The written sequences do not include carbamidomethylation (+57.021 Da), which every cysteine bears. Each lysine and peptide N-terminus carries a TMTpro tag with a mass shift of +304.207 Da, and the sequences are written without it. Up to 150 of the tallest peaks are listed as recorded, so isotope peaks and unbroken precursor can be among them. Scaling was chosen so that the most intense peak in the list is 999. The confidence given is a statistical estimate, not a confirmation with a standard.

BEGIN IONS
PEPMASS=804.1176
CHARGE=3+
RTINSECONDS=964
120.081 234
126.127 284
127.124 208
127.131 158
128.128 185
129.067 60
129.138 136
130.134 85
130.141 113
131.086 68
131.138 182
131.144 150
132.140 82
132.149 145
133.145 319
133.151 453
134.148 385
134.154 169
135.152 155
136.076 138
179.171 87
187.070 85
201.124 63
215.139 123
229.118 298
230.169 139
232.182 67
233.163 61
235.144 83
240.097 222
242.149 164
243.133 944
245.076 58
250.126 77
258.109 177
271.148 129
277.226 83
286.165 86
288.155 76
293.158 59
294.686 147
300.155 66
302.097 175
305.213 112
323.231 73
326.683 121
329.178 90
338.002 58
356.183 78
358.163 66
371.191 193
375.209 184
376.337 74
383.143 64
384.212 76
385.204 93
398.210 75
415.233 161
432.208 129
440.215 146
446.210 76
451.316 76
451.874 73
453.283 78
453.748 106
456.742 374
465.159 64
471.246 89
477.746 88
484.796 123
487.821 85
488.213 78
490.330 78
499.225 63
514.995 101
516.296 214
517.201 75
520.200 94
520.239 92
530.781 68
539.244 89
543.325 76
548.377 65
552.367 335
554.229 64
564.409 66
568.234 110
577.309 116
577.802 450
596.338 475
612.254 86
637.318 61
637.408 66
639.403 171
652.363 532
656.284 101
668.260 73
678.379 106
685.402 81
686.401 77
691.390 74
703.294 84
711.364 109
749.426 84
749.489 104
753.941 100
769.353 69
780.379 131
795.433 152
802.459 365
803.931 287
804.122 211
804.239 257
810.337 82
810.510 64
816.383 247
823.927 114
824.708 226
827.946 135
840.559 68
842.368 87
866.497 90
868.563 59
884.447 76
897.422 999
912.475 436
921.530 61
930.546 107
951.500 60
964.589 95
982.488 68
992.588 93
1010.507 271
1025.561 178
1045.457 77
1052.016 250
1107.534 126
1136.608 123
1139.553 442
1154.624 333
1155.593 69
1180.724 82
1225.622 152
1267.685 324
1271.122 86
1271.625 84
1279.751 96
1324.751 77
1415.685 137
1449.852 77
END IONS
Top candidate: AFEPYLEILEVYSTK, probability 99%
Modifications: only the fixed ones
Formula: C102[13C]14H178N18[15N]4O32
Calculated mass: 2409.3329 Da
Precursor mass error: -0.8 ppm
Bond coverage: 10 of 14
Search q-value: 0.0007
Taxon: Homo sapiens
Order not shown by the fragments: A1-E3, L9-V11
Fragment matches: 652.363 (b3); 133.151 (reporter); 912.475 (b5); 134.148 (reporter); 802.459 (y4); 552.367 (y2); 1154.624 (b7); 1267.685 (b8); 133.145 (reporter); 126.127 (reporter); 120.081 (imm(F)); 804.122 (parent+++); 127.124 (reporter); 128.128 (reporter); 131.138 (reporter); 1025.561 (b6); 639.403 (y3); 134.154 (reporter); 127.131 (reporter); 135.152 (reporter); 131.144 (reporter); 132.149 (reporter); 136.076 (imm(Y)); 129.138 (reporter); 1136.608 (b7-H2O); 130.141 (reporter); 305.213 (whole tag); 130.134 (reporter); 749.426 (b4); 132.140 (reporter); 451.316 (y1)

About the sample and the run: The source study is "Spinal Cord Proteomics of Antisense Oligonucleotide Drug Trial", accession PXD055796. The sample derives from Homo sapiens. Sample conditions: run type: fraction series; material: spinal cord tissue; extract: high-pH reversed-phase peptide fraction; fraction: 06. enzyme=trypsin. How were the spectra acquired? On Orbitrap Astral, using HCD.